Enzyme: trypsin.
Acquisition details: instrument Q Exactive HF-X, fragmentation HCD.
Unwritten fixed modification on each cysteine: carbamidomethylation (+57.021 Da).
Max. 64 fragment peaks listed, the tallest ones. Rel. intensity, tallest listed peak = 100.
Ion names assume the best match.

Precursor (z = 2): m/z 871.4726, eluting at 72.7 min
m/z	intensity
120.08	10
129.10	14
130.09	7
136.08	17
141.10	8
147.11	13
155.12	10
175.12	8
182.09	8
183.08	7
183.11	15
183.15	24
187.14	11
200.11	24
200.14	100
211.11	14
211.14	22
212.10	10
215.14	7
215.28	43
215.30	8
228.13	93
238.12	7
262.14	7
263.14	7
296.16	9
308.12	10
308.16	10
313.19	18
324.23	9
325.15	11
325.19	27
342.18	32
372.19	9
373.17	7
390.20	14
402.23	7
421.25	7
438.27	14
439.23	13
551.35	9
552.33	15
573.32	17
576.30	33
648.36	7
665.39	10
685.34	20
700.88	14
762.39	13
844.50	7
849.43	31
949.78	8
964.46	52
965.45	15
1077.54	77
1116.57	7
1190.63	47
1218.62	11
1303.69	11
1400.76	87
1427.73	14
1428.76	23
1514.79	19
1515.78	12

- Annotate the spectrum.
  * 147.11 = y1 +K
* 262.14 = y2 +D
* 390.20 = y3 +Q
* 576.30 = y5 +SV
* 762.39 = y7 +SV
* 849.43 = y8 +S
* 964.46 = y9 +D
* 1077.54 = y10 +L
* 1190.63 = y11 +L
* 1303.69 = y12 +L
* 1400.76 = y13 +P
* 700.88 = y13²⁺
* 1514.79 = y14 +N
* 228.13 = b2 +NI
* 342.18 = b3 +N
* 439.23 = b4 +P
* 665.39 = b6 +LL
* 129.10 = y1-H2O
* 130.09 = y1-NH3
* 372.19 = y3-H2O
* 373.17 = y3-NH3
* 211.11 = b2-NH3
* 325.15 = b3-NH3
* 200.14 = a2
* 183.15 = PL-CO internal
* 211.14 = PL internal
* 212.10 = NP internal
* 324.23 = PLL internal
* 325.19 = INP internal
* 438.27 = INPL internal

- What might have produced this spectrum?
  1. NINPLLLDSSVSVQDK	very strong, 99%

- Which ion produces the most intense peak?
  m/z 200.14: a2, the first 2 residues (NI), charge 1+, minus CO.

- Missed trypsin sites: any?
  There are none.

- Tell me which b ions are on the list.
  b2, b3, b4 and b6.